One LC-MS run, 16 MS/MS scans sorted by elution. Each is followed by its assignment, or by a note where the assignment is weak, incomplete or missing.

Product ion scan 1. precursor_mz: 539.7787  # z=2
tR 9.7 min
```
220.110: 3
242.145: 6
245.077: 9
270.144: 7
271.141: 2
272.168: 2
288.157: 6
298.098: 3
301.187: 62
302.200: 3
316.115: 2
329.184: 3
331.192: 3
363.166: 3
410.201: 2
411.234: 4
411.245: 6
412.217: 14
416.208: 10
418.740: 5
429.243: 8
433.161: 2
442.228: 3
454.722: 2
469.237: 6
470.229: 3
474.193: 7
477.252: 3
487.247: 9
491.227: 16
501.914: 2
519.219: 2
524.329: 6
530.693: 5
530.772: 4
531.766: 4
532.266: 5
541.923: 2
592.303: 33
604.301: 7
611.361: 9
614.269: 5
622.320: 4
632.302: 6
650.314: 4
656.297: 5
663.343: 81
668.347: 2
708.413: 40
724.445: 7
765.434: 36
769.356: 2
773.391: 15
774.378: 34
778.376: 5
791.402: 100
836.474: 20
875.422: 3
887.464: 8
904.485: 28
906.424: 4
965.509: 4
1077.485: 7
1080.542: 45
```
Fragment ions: 301.187 y3 +PGK, 429.243 y4 +Q, 592.303 y5 +Y, 663.343 y6 +A, 791.402 y7 +Q, 904.485 y8 +I, 288.157 b3 +SSI, 416.208 b4 +Q, 487.247 b5 +A, 650.314 b6 +Y, 778.376 b7 +Q, 875.422 b8 +P, 411.234 y4-H2O, 412.217 y4-NH3, 774.378 y7-NH3, 887.464 y8-NH3, 270.144 b3-H2O, 469.237 b5-H2O, 470.229 b5-NH3, 632.302 b6-H2O, 622.320 a6, 530.772 precursor-H2O++, 363.166 int(QAY)
Best candidate: SSIQAYQPGK
Certainty: 0.99
Lower-ranked matches: nothing close
Modifications: none
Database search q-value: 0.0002

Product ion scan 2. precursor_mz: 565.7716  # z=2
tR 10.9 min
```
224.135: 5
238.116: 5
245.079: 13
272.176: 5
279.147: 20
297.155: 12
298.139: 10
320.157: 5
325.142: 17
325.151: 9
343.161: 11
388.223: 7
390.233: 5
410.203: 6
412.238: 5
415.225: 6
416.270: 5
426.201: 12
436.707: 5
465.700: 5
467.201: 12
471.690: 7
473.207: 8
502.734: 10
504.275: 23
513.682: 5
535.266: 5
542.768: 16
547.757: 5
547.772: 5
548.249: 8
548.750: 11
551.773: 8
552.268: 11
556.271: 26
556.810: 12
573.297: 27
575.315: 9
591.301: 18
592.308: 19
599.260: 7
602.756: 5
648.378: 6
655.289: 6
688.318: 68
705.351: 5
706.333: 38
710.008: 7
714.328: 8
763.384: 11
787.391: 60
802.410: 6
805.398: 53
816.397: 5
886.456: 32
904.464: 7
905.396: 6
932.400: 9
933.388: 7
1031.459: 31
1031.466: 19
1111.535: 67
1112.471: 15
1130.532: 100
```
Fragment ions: 504.275 y4, 591.301 y5 +S, 706.333 y6 +D, 805.398 y7 +V, 904.464 y8 +V, 573.297 y5-H2O, 688.318 y6-H2O, 787.391 y7-H2O, 886.456 y8-H2O, 298.139 a3
Best candidate: N[-17.0265]EVVDSDTLR
Certainty: 0.75
Lower-ranked matches: nothing close

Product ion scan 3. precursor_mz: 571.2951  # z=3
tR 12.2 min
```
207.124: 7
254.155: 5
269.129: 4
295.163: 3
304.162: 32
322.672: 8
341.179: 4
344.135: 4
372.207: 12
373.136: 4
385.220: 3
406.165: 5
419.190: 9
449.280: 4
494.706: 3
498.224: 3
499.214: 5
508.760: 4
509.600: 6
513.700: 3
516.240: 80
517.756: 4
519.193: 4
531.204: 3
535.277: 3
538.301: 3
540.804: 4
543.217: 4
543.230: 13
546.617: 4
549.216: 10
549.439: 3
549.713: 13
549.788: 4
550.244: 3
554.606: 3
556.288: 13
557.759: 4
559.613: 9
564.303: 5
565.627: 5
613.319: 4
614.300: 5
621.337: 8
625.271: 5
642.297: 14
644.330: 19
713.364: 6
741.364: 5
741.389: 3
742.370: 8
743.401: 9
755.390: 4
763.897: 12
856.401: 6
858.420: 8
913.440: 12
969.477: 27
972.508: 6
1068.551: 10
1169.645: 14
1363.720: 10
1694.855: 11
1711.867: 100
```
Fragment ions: 304.162 y2 +ER, 419.190 y3 +N[+0.9840], 516.240 y4 +P, 644.330 y5 +K, 322.672 y5++, 743.401 y6 +V, 372.207 y6++, 858.420 y7 +D, 1169.645 y10 +VVI, 1363.720 y12 +GH, 763.897 y13++ +Y, 509.600 y13+++, 406.165 b4, 543.230 b5 +H, 642.297 b6 +V, 741.364 b7 +V, 969.477 b9 +ID, 1068.551 b10 +V, 498.224 y4-H2O, 499.214 y4-NH3, 755.390 y13-NH3++, 625.271 b6-NH3, 614.300 a6, 565.627 precursor-NH3+++, 1711.867 precursor, 341.179 int(KPN[+0.9840])
Best candidate: GQYGHVVIDVKPN[+0.9840]ER
Certainty: 0.99
Lower-ranked matches: nothing close
Modifications: deamidation on N13
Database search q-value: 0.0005

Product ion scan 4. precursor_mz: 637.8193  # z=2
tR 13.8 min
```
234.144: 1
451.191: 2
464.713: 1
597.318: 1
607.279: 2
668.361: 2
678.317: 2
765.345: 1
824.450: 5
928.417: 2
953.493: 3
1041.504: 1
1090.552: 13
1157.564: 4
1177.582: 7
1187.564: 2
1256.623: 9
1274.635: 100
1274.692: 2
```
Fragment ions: 234.144 y2 +SK, 597.318 y5 +SYL, 668.361 y6 +A, 824.450 y8 +GV, 953.493 y9 +E, 1090.552 y10 +H, 1177.582 y11 +S, 451.191 b4, 607.279 b6 +GV, 678.317 b7 +A, 765.345 b8 +S, 928.417 b9 +Y, 464.713 b9++, 1041.504 b10 +L, 1274.635 precursor
Best candidate: PSHEGVASYLSK
Certainty: 0.99
Lower-ranked matches: nothing close
Modifications: none
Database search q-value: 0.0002

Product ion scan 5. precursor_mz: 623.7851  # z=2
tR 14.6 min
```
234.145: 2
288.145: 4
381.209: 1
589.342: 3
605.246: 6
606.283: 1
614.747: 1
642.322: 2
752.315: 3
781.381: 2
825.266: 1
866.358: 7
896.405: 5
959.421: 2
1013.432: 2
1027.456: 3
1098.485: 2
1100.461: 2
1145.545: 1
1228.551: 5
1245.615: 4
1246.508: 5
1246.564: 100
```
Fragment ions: no ion series assigned
Best candidate: none found

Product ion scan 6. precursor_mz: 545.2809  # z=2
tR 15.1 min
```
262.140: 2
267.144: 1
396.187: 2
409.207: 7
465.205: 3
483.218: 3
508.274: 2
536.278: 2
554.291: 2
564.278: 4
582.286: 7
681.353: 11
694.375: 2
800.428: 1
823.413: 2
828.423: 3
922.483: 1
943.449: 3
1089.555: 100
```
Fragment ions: no ion series assigned
Best candidate: unknown

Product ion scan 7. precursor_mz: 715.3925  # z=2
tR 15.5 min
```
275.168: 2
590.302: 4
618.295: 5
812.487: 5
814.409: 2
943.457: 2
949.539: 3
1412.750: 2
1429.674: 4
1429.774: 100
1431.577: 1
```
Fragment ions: 275.168 y3 +GAK, 812.487 y8, 949.539 y9 +H, 618.295 b6, 814.409 b8 +PV, 943.457 b9 +E, 590.302 a6, 1429.774 precursor
Best candidate: [-18.0106]-EALGQHPVEIVGAK
Certainty: 0.35
Lower-ranked matches: nothing close

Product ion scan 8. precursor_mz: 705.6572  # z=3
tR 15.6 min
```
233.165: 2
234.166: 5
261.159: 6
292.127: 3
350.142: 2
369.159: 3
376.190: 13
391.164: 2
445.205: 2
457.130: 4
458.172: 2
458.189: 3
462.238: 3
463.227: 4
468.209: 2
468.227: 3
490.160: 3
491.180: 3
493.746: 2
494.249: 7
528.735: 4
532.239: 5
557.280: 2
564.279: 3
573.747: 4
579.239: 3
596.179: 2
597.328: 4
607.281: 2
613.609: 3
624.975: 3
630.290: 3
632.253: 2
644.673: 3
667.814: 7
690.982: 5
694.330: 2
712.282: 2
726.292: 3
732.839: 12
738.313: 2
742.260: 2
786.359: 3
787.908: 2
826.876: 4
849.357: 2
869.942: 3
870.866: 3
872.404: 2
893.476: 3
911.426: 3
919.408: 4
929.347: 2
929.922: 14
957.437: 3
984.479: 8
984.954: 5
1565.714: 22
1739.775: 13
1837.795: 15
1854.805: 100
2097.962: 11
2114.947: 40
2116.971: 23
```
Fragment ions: 872.404 y7, 557.280 y9++ +QI, 732.839 y12++ +MGY, 1565.714 y13 +T, 826.876 y14++ +S, 1739.775 y15 +S, 1854.805 y16 +D, 261.159 b2 +FI, 376.190 b3 +D, 630.290 y10-NH3++, 1837.795 y16-NH3, 445.205 b4-H2O, 532.239 b5-H2O, 233.165 a2, 2114.947 precursor, 292.127 int(YQ)
Best candidate: FIDSSTMGYQIC[+57.0215]NHINSK
Certainty: 0.90
Lower-ranked matches: nothing close
Modifications: carbamidomethylation on C12
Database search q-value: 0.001

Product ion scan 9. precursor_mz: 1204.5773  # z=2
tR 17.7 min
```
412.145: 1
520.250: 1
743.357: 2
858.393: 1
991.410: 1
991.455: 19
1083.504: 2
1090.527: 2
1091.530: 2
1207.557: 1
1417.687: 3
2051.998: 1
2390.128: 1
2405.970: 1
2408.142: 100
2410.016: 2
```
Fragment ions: 520.250 y5, 991.455 y9, 1090.527 y10 +V, 1083.504 y20++, 743.357 b7, 1417.687 b13, 2408.142 precursor, 1091.530 y10 M+1
Best candidate: IEN[+0.9840]GQTVNYQAVVPSTWNSSGR
Certainty: 0.55
Lower-ranked matches: nothing close

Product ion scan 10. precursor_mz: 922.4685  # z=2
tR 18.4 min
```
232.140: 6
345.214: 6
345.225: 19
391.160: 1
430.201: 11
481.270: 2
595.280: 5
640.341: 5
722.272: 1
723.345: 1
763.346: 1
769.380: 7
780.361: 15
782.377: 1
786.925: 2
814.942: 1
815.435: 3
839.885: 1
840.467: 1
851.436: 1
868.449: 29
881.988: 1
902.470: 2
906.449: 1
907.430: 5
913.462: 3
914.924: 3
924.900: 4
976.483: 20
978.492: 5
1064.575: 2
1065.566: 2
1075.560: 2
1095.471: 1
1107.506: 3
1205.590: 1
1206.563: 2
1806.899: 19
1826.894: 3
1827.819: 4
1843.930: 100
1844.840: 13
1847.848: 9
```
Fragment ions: 232.140 y2 +GR, 345.225 y3 +L, 595.280 y5 +C[+47.9847]V, 723.345 y6 +Q, 780.361 y7 +G, 976.483 y9 +PV, 1075.560 y10 +V, 430.201 b4, 640.341 b6 +PI, 769.380 b7 +E, 868.449 b8 +V, 1064.575 b10 +PV, 763.346 y7-NH3, 851.436 b8-NH3, 913.462 precursor-H2O++, 1843.930 precursor
Best candidate: DTGRPIEVPVGQC[+47.9847]VLGR
Certainty: 0.85
Lower-ranked matches: nothing close
Modifications: trioxidation on C13
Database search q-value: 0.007

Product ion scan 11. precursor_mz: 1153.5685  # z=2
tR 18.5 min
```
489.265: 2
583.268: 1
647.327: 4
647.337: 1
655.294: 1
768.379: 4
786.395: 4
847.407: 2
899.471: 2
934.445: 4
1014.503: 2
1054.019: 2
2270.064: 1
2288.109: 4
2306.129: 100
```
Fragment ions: 489.265 y4, 647.337 y6 +SA, 847.407 y8 +AE, 934.445 y9 +S, 786.395 b8, 899.471 b9 +L, 1014.503 b10 +D, 583.268 b6-NH3, 768.379 b8-H2O, 2306.129 precursor
Best candidate: ISLGDNSVLDGTTVSAESADLNK
Certainty: 0.90
Lower-ranked matches: nothing close
Modifications: none
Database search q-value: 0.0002

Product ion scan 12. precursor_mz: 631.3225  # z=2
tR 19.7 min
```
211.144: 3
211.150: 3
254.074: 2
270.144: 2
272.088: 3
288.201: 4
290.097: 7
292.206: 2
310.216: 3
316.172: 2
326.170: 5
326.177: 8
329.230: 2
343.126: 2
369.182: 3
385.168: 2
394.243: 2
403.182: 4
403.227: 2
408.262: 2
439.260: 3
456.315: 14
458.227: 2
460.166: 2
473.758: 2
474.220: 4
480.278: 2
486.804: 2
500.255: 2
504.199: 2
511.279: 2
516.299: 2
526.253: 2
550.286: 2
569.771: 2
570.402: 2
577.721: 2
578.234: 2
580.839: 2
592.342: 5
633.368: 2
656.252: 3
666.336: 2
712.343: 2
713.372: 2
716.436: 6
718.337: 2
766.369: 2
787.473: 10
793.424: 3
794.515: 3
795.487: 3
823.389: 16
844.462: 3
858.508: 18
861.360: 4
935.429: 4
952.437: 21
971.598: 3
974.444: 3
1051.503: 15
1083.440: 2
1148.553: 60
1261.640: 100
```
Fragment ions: 288.201 y2 +LR, 403.227 y3 +D, 766.369 y6 +TDF, 823.389 y7 +G, 952.437 y8 +E, 1051.503 y9 +V, 526.253 y9++, 1148.553 y10 +P, 211.144 b2 +LP, 310.216 b3 +V, 439.260 b4 +E, 712.343 b7 +GTD, 974.444 b9 +FD, 292.206 b3-H2O, 1261.640 precursor, 326.170 int(PVE)
Best candidate: LPVEGTDFDLR
Certainty: 0.99
Lower-ranked matches: nothing close
Modifications: none
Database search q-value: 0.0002

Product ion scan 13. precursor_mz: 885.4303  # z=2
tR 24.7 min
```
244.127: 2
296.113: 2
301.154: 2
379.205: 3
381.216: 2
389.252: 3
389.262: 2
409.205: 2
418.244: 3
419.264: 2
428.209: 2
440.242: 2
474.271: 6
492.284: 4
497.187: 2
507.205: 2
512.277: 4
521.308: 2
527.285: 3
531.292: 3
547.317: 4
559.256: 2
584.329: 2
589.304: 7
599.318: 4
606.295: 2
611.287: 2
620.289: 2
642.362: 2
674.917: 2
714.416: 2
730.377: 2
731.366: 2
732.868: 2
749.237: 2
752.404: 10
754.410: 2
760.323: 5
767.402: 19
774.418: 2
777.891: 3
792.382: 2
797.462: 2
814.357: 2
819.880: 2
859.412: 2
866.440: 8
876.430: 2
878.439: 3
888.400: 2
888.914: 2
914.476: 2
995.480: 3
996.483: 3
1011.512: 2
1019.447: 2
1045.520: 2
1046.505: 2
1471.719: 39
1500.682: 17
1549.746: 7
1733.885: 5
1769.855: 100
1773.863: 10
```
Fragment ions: 379.205 y3 +TMK, 492.284 y4 +L, 752.404 y6 +PY, 866.440 y7 +N, 995.480 y8 +E, 1500.682 y12, 474.271 b5, 589.304 b6 +D, 819.880 y14-H2O++, 876.430 precursor-H2O++, 1769.855 precursor, 996.483 y8 M+1
Best candidate: LGVFGDWENPYLTMK
Certainty: 0.99
Lower-ranked matches: nothing close
Modifications: none
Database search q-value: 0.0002

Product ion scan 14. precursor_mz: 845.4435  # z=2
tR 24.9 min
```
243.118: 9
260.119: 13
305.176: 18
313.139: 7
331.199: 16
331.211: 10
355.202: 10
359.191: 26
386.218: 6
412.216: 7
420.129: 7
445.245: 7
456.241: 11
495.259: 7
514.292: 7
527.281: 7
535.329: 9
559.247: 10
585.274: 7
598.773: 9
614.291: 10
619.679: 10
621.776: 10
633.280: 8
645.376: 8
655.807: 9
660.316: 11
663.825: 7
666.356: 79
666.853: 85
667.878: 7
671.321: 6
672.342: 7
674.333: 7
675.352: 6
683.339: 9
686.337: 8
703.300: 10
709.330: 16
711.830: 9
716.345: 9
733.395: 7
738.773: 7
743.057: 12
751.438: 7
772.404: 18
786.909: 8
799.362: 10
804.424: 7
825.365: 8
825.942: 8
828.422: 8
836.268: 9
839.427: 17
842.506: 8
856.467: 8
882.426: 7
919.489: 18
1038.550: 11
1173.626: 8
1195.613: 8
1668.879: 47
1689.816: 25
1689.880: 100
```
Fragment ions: 305.176 y3 +TGK, 919.489 y9, 666.356 y13++, 260.119 b3 +TTG, 359.191 b4 +V, 456.241 b5 +P, 527.281 b6 +A, 828.422 b9 +MIG, 331.199 a4, 1689.880 precursor, 666.853 y13++ M+1
Best candidate: TTGVPAMIGAEMILTGK
Certainty: 0.65
Lower-ranked matches: nothing close

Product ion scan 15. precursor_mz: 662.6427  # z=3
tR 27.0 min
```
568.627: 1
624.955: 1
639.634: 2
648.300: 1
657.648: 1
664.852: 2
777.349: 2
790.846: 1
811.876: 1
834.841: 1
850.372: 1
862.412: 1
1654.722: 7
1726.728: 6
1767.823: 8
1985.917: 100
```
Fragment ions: 777.349 y13++, 1654.722 y14 +T, 1767.823 y15 +I, 1726.728 b15, 1985.917 precursor
Best candidate: AFITPYTGIEFMTSELK + a calcium ion in place of two protons (+37.947 Da) (site open)
Certainty: 0.40
Lower-ranked matches: nothing close

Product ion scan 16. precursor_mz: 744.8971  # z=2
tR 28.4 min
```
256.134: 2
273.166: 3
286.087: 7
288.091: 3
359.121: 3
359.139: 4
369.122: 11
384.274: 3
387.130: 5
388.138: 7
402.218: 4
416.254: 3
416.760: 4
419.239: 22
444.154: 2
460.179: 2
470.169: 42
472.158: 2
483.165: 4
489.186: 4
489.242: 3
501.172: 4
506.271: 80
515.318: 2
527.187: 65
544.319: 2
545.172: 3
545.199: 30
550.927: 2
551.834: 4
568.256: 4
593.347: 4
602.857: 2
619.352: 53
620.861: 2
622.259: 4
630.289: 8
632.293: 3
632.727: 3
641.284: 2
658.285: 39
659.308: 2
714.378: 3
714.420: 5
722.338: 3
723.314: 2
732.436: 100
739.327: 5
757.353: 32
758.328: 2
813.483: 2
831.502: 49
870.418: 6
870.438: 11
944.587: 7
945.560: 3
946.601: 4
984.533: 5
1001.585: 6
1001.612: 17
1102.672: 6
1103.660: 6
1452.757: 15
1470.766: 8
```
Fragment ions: 419.239 y3 +PFR, 506.271 y4 +S, 619.352 y5 +L, 732.436 y6 +L, 831.502 y7 +V, 416.254 y7++, 944.587 y8 +L, 1001.612 y9 +G, 1102.672 y10 +T, 551.834 y10++, 286.087 b3 +C[+39.9949]AA, 387.130 b4 +T, 545.199 b6 +TG, 658.285 b7 +L, 757.353 b8 +V, 870.438 b9 +L, 402.218 y3-NH3, 489.242 y4-NH3, 714.420 y6-H2O, 813.483 y7-H2O, 593.347 y11-H2O++, 369.122 b4-H2O, 470.169 b5-H2O, 527.187 b6-H2O, 359.139 a4, 630.289 a7
Best candidate: C[+39.9949]AATTGLVLLSPFR
Certainty: 0.70
Lower-ranked matches: nothing close

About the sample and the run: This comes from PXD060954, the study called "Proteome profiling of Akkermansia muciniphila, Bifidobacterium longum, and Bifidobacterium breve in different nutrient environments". Sample organism: Akkermansia muciniphila ATCC BAA-835. Recorded for this sample: strain: ATCC BAA-835; treatment: monoculture; medium: BHI base medium; material: cell pellet; time: 24 h. Proteins were cut into peptides with trypsin. Mass spectrometer used: timsTOF Pro.